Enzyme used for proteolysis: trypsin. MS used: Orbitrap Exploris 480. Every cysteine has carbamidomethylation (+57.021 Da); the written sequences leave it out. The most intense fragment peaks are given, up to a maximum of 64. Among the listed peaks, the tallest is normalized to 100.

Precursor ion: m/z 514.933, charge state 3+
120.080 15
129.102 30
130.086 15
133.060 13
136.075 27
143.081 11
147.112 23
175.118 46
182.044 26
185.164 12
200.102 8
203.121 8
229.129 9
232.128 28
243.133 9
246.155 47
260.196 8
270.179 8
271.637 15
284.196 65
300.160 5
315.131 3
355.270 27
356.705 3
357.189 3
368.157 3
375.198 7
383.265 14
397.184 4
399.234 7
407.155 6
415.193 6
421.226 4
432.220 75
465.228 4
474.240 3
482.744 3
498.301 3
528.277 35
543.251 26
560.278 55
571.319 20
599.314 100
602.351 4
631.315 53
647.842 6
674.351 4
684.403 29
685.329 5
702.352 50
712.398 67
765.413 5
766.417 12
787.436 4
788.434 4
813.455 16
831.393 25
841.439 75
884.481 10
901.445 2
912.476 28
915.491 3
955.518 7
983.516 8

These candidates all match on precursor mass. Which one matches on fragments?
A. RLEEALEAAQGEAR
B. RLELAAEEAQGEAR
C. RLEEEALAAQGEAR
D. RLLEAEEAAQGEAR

A, namely RLEEALEAAQGEAR. Matching b and y ions: 18 for A, 9 for B, 13 for C and 14 for D.

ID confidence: 99%
Peak identities: 143.081 int(AA); 175.118 y1; 200.102 int(AQ); 229.129 y2-NH3; 243.133 int(LE); 246.155 y2; 271.637 y5-H2O 2+; 300.160 b5 2+; 315.131 int(QGE); 356.705 b6 2+; 357.189 y3-H2O; 375.198 y3; 399.234 b3; 415.193 y4-NH3; 421.226 b7 2+; 432.220 y4; 528.277 b4; 543.251 y5-NH3; 560.278 y5; 571.319 a5; 599.314 b5; 631.315 y6; 684.403 a6; 685.329 y7-NH3; 702.352 y7; 712.398 b6; 831.393 y8; 841.439 b7; 884.481 a8; 912.476 b8; 955.518 a9; 983.516 b9